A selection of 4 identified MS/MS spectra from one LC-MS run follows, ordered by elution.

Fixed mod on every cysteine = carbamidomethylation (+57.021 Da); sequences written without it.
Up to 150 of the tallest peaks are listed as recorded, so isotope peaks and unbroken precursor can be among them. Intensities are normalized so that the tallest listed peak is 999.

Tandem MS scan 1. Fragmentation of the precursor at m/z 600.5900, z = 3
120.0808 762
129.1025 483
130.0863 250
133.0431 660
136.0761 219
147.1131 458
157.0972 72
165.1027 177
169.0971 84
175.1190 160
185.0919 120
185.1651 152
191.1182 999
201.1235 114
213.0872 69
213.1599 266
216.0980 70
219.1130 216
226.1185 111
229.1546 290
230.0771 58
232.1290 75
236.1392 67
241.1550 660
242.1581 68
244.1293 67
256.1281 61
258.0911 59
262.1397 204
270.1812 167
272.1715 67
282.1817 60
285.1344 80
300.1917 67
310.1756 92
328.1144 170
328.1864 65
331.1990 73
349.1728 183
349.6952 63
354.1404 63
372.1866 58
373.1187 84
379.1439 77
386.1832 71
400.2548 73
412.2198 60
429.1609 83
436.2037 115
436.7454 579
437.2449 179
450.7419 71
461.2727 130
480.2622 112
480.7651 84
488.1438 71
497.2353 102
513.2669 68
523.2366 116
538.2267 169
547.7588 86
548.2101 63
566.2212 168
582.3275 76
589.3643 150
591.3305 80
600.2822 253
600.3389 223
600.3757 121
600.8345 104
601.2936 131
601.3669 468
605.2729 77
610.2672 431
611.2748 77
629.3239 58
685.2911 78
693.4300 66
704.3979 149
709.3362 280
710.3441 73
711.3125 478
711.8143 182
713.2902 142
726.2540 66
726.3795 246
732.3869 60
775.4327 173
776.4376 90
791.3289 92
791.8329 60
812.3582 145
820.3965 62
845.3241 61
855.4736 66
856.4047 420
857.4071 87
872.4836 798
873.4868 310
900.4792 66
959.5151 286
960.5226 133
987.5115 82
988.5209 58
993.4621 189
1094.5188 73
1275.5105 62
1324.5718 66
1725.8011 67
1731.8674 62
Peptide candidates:
* AFCPDDTHFVSSSSDK, 0.99
Labelled peaks: 191.1182 a2; 120.0808 Imm-F; 133.0431 Imm-C(cam); 129.1025 y1-H2O; 711.3125 y13²⁺; 147.1131 y1; 610.2672 y6; 856.4047 y8; 709.3362 y7; 130.0863 y1-NH3; 219.1130 b2; 262.1397 y2; 993.4621 y9; 349.1728 y3; 711.8143 y13²⁺+i; 328.1144 PDD internal; 566.2212 PDDTH internal; 713.2902 PDDTHF internal; 523.2366 y5; 436.2037 y4; 497.2353 y9²⁺; 791.3289 y14²⁺; 857.4071 y8+i; 547.7588 y10²⁺; 373.1187 CPD internal; 429.1609 PDDT internal; 379.1439 b3; 605.2729 y11²⁺; 611.2748 y6+i; 1094.5188 y10; 710.3441 y7+i; 386.1832 THF internal; 488.1438 CPDD internal; 244.1293 y2-H2O; 1324.5718 y12; 354.1404 DTH internal; 791.8329 y14²⁺+i

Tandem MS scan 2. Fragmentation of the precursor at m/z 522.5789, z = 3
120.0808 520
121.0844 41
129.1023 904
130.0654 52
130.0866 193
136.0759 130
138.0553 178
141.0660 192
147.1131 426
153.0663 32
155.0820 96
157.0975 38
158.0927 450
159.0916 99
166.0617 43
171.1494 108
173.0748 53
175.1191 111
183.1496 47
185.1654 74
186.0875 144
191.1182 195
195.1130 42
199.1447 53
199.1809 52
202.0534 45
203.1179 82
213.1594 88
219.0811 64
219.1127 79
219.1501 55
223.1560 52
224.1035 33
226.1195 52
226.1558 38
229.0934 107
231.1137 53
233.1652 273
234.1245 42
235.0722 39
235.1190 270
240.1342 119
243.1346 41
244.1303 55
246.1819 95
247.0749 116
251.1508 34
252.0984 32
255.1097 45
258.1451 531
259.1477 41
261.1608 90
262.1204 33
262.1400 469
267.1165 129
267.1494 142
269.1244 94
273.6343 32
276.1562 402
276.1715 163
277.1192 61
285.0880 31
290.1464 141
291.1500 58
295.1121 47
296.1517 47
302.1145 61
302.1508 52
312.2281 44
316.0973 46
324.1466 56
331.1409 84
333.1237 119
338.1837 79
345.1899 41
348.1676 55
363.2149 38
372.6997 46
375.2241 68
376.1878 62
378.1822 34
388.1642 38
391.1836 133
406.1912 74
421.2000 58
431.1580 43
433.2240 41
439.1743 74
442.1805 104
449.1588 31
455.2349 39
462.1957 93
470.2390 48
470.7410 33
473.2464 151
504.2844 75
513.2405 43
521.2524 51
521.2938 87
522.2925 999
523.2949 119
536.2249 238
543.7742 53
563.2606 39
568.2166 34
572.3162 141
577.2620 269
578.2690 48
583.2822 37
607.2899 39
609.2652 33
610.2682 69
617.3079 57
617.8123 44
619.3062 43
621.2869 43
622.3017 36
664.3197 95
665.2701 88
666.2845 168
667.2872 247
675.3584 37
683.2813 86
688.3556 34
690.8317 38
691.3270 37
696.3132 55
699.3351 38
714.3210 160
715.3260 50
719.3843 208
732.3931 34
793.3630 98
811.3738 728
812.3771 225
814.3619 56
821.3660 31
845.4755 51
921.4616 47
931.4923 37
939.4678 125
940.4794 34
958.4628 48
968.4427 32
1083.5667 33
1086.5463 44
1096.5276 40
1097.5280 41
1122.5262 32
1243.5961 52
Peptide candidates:
* NAM[Oxidation]FFKPHWDEK, 0.99
Labelled peaks: 129.1023 y1-H2O; 811.3738 y6; 258.1451 y2-H2O; 120.0808 Imm-F; 158.0927 a2; 147.1131 y1; 276.1562 y2; 577.2620 y4; 536.2249 PHWD internal; 812.3771 y6+i; 130.0866 y1-NH3; 714.3210 y5; 186.0875 b2; 391.1836 y3; 939.4678 y7; 333.1237 b3; 442.1805 M[Oxidation]FF internal; 159.0916 Imm-W; 793.3630 y6-H2O; 269.1244 b3-CH4SO; 665.2701 PHWDE internal; 406.1912 y6²⁺; 439.1743 HWD internal; 421.2000 PHW internal; 617.3079 y9²⁺; 696.3132 y5-H2O; 543.7742 y8²⁺; 715.3260 y5+i; 470.2390 y7²⁺; 578.2690 y4+i; 921.4616 y7-H2O; 316.0973 b3-NH3; 1086.5463 y8; 617.8123 y9²⁺+i; 431.1580 WDE internal; 121.0844 Imm-F+i; 259.1477 y2-H2O+i; 563.2606 b5-CH4SO; 690.8317 y10²⁺; 363.2149 KPH internal; 691.3270 y10²⁺+i; 568.2166 HWDE internal; 378.1822 b6²⁺; 940.4794 y7+i; 470.7410 y7²⁺+i

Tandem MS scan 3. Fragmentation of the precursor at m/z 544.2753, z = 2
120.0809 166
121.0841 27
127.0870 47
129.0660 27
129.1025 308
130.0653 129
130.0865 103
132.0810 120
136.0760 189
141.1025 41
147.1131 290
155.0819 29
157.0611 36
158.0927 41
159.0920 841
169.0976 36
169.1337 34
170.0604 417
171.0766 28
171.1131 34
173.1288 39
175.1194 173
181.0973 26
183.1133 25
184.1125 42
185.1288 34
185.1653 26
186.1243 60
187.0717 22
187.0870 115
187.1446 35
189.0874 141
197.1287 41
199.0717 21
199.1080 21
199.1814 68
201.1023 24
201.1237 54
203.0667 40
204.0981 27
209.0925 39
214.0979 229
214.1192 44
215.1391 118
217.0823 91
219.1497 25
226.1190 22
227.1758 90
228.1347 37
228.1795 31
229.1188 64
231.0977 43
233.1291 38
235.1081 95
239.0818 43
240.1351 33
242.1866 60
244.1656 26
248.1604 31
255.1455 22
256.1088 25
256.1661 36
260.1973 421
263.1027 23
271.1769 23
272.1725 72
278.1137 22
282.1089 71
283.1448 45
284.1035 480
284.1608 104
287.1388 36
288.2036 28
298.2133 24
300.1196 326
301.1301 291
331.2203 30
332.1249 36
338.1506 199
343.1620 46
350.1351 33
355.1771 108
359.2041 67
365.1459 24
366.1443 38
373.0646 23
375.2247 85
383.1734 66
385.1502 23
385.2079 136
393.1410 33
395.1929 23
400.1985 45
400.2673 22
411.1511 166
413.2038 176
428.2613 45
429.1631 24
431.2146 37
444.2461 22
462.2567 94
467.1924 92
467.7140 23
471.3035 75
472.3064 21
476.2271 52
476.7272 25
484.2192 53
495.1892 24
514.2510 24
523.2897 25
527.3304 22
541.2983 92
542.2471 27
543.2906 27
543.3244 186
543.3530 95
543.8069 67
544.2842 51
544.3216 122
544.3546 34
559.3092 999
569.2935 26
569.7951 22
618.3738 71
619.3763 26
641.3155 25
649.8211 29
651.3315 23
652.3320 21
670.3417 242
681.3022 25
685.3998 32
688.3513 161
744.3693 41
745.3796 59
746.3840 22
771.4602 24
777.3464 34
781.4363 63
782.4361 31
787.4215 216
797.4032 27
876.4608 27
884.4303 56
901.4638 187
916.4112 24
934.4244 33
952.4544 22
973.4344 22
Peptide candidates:
* WNVEPSDLK, 0.99
Labelled peaks: 559.3092 y5; 159.0920 Imm-W; 284.1035 b2-NH3; 260.1973 y2; 300.1196 PSD internal; 129.1025 y1-H2O; 301.1301 b2; 147.1131 y1; 670.3417 y6-H2O; 787.4215 y7; 901.4638 y8; 413.2038 VEPS internal; 688.3513 y6; 385.2079 y7-H2O²⁺; 130.0865 y1-NH3; 462.2567 y4; 541.2983 y5-H2O; 375.2247 y3; 282.1089 PSD-H2O internal; 383.1734 b3-NH3; 229.1188 VE internal; 186.1243 NV-CO internal; 242.1866 y2-H2O; 884.4303 y8-NH3; 201.1237 VE-CO internal; 343.1620 NVE internal; 400.1985 b3; 214.1192 NV internal; 203.0667 SD internal; 429.1631 EPSD internal; 444.2461 y4-H2O

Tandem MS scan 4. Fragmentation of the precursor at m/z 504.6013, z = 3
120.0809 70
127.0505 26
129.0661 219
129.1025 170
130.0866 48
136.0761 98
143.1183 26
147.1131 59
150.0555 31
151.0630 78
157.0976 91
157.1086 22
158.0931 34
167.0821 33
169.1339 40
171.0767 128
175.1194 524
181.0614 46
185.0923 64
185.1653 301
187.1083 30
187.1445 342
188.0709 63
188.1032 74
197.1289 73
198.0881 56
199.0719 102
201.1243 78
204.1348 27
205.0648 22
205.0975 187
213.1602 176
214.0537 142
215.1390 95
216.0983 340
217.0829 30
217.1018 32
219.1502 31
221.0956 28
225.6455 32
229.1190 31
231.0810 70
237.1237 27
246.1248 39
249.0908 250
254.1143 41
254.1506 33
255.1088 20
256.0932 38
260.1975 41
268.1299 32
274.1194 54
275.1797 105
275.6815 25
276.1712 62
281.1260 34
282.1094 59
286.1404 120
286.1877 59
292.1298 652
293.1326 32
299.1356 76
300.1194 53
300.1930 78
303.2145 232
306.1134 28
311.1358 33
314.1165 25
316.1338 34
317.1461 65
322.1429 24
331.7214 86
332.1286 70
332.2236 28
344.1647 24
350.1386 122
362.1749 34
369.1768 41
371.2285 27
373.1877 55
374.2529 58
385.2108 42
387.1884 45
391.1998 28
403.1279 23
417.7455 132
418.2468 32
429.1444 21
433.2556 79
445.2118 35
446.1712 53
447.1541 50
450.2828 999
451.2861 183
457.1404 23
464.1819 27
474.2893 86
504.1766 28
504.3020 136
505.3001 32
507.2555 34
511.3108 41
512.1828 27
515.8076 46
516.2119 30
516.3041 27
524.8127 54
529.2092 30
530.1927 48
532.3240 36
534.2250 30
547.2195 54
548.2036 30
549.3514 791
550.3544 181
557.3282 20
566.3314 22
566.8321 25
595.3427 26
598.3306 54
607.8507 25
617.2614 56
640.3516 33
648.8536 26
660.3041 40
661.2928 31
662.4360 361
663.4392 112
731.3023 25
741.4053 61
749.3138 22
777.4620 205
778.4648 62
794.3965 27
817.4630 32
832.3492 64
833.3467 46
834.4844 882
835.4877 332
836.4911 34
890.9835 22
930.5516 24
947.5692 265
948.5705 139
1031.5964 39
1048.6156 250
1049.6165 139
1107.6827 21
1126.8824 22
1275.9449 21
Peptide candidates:
* TNTM[Oxidation]TLGDIVFKR, 0.99
Labelled peaks: 450.2828 y3; 834.4844 y7; 549.3514 y4; 175.1194 y1; 662.4360 y5; 187.1445 TL-CO internal; 216.0983 b2; 835.4877 y7+i; 185.1653 IV-CO internal; 947.5692 y8; 1048.6156 y9; 249.0908 TM[Oxidation] internal; 303.2145 y2; 777.4620 y6; 451.2861 y3+i; 550.3544 y4+i; 213.1602 IV internal; 1049.6165 y9+i; 948.5705 y8+i; 417.7455 y7²⁺; 350.1386 TM[Oxidation]T internal; 286.1404 LGD internal; 663.4392 y5+i; 275.1797 y4²⁺; 199.0719 b2-NH3; 215.1390 TL internal; 474.2893 y8²⁺; 331.7214 y5²⁺; 433.2556 y3-NH3; 201.1243 DI-CO internal; 299.1356 b3-H2O; 188.1032 a2; 197.1289 TL-H2O internal; 120.0809 Imm-F; 231.0810 TM[Oxidation]-H2O internal; 332.1286 TM[Oxidation]T-H2O internal; 317.1461 b3; 832.3492 b8-H2O; 276.1712 FK internal; 778.4648 y6+i; 286.1877 y2-NH3; 198.0881 b2-H2O; 524.8127 y9²⁺; 547.2195 b5-H2O; 598.3306 y10²⁺; 446.1712 b4-H2O; 300.1194 b3-NH3; 447.1541 b4-NH3; 833.3467 b8-H2O+i; 515.8076 y9-H2O²⁺; 387.1884 TLGD internal; 385.2108 GDIV internal; 660.3041 b6-H2O; 1031.5964 y9-NH3; 532.3240 y4-NH3; 158.0931 y1-NH3; 362.1749 M[Oxidation]TL internal; 836.4911 y7+2i; 817.4630 y7-NH3; 217.1018 b2+i; 418.2468 y7²⁺+i; 225.6455 y3²⁺; 229.1190 DI internal; 661.2928 b6-NH3; 548.2036 b5-NH3; 221.0956 TM[Oxidation]-CO internal; 332.2236 y5²⁺+i; 464.1819 b4; 648.8536 y11²⁺; 275.6815 y4²⁺+i; 566.8321 y10-CH4SO²⁺+i; 344.1647 M[Oxidation]TL-H2O internal; 157.1086 y1-H2O; 566.3314 y10-CH4SO²⁺

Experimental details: Organism: Homo sapiens. Sample conditions: clinical group: histologically normal; time: fetal; material: liver; extract: basic reversed-phase peptide fractionation; method: basic reversed-phase fractionation, LTQ Orbitrap Elite; fraction: 18. Spectra were acquired by HCD fragmentation.